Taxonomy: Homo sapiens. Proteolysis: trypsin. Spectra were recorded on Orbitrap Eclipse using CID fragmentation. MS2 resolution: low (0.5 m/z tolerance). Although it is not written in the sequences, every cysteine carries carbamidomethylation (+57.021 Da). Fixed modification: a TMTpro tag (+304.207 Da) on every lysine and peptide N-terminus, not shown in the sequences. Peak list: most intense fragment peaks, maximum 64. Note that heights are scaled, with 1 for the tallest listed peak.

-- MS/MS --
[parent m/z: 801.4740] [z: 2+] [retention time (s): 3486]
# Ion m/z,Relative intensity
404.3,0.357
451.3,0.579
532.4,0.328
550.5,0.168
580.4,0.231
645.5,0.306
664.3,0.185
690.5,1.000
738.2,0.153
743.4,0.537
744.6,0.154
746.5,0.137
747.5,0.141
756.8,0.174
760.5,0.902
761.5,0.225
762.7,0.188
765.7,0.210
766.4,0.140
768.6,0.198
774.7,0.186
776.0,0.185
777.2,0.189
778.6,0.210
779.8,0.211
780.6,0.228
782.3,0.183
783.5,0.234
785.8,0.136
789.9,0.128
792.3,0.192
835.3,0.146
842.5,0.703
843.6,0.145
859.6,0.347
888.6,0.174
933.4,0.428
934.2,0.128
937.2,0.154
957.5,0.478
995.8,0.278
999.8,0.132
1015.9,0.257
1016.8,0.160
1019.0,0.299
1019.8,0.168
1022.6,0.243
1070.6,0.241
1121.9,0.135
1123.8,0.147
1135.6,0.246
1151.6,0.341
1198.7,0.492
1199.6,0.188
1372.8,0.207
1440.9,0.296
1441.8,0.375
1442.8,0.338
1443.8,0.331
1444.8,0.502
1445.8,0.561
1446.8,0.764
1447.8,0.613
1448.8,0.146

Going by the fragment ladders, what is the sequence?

The precursor appears at m/z 801.4740 with charge 2+; its neutral mass is 1600.933 Da.

y series, read from the C-terminus, beginning at water plus a proton (19.018):
y1 451.3: +432.3 = K(+304.21)
y2 580.4: +129.1 = E
y3 743.4: +163.0 = Y
y4 842.5: +99.1 = V
y5 957.5: +115.0 = D
y6 1070.6: +113.1 = L/I
y7 1198.7: +128.1 = Q
Delta mass, final y ion to intact peptide (MH+): 403.2 = V with the terminal +304.21

Reading the b ions from the N-terminus, with a proton (1.007) as the start:
b1 404.3: +403.3 = V with the terminal +304.21
b2 532.4: +128.1 = Q
b3 645.5: +113.1 = L/I
b4 760.5: +115.0 = D
b5 859.6: +99.1 = V
b6 1022.6: +163.0 = Y
b7 1151.6: +129.0 = E
Mass difference, last b ion to MH+ minus H2O: 432.3 = K(+304.21)

The spectrum is assigned to VQIDVYEK, calculated mass 1600.932 Da. Caveat: nothing in these steps tells L from I.

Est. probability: 0.99
Peaks accounted for:
760.5 → b4
842.5 → y4
451.3 → y1
743.4 → y3
1198.7 → y7
957.5 → y5
404.3 → b1
859.6 → b5
1151.6 → b7
532.4 → b2
645.5 → b3
1022.6 → b6
1070.6 → y6
580.4 → y2
761.5 → b4 isotope
1199.6 → y7 isotope
744.6 → y3 isotope
843.6 → y4 isotope